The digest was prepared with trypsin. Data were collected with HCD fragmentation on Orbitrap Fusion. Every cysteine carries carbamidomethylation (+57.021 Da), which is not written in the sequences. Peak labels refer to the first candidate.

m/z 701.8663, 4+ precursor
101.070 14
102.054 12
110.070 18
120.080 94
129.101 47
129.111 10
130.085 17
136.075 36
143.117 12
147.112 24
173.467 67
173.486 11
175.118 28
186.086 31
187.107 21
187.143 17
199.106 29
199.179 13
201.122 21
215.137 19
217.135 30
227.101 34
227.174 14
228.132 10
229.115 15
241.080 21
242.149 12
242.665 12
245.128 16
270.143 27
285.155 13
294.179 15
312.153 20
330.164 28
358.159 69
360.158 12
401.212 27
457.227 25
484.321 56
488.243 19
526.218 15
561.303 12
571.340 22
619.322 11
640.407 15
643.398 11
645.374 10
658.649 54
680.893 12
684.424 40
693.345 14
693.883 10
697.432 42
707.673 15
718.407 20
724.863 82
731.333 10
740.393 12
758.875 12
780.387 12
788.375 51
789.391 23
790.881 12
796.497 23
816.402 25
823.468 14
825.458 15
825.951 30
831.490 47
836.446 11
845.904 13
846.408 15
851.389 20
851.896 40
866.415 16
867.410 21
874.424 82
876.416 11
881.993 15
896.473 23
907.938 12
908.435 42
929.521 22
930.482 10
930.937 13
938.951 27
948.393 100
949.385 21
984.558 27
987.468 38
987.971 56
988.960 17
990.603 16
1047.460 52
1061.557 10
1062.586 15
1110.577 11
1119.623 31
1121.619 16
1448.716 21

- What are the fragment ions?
  175.12: y1 +R
484.32: y4 +PVL
242.67: y4^2+
640.41: y6 +GV
697.43: y7 +G
796.50: y8 +V
984.56: y10 +GM
1121.62: y11 +H
1448.72: y14 +PDD
724.86: y14^2+
874.42: y18^2+
938.95: y19^2+ +E
987.47: y20^2+ +P
658.65: y20^3+
707.67: y21^3+ +F
571.34: b5
684.42: b6 +L
831.49: b7 +F
780.39: y15-NH3^2+
930.94: b18-NH3^2+
312.15: int DTI-H2O
330.16: int DTI
526.22: int PEGGGQ
101.07: Q immonium
102.05: E immonium
110.07: H immonium
120.08: F immonium
129.11: R immonium
987.97: y20^2+ iso1

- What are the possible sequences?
  - LKDTILFPEGGGQPDDHGMVGGVPVLR (prob. 99%)

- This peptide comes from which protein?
  Alanyl-tRNA editing Aarsd1 (ROHU_029733, A0A498LUG3), residues 51 to 77.

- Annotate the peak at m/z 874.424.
  The signal at m/z 874.424 corresponds to y18^2+, namely the last 18 residues (GGGQPDDHGMVGGVPVLR), charge 2+.

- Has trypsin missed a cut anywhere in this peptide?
  The enzyme failed to cut after K2, giving a count of 1.

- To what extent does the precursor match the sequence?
  Calc. m/z 701.8655, error +1.2 ppm.